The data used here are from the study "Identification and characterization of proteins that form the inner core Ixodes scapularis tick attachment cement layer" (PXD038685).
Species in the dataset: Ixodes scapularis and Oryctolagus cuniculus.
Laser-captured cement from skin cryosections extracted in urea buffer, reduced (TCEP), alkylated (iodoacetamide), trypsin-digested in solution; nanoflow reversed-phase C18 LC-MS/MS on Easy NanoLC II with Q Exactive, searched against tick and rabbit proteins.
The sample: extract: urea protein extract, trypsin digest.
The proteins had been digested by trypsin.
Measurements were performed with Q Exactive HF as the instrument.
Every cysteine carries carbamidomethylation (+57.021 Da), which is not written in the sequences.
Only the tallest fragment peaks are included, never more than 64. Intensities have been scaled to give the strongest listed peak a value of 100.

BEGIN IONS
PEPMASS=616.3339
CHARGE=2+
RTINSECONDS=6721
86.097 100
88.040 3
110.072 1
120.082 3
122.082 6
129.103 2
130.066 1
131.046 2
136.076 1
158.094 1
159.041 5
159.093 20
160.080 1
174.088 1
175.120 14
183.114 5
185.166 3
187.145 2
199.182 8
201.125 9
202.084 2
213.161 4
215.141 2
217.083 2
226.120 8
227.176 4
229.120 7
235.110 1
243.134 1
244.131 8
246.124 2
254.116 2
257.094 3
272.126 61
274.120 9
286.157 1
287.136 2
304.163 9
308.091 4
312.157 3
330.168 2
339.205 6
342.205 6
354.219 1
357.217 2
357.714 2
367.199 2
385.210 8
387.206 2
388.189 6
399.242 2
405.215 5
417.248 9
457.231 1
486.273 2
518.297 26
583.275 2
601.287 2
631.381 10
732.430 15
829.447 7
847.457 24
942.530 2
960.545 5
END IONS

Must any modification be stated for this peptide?
Yes, the following: carbamylation on the N-terminus.

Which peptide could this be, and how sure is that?
[Carbamyl]-DLLDTLTIER
Reliability: fairly confident

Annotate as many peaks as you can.
86.097,immonium L/I
88.040,immonium D
131.046,a1
158.094,y1-NH3
159.041,b1
175.120,y1
187.145,internal TL-CO
199.182,internal LL-CO
201.125,internal LD-CO
215.141,internal TL
217.083,internal DT
227.176,internal LL
229.120,internal LD
243.134,internal IE
244.131,a2
254.116,b2-H2O
272.126,b2
287.136,y2-NH3
304.163,y2
312.157,internal LDT-H2O
330.168,internal LDT
342.205,internal LLD
357.217,a3
357.714,y6-H2O++
367.199,b3-H2O
385.210,b3
399.242,y3-H2O
417.248,y3
518.297,y4
583.275,b5-H2O
601.287,b5
631.381,y5
732.430,y6
829.447,y7-H2O
847.457,y7
942.530,y8-H2O
960.545,y8

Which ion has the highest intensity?
m/z 86.097 is identified as immonium L/I, representing the immonium ion of leucine or isoleucine.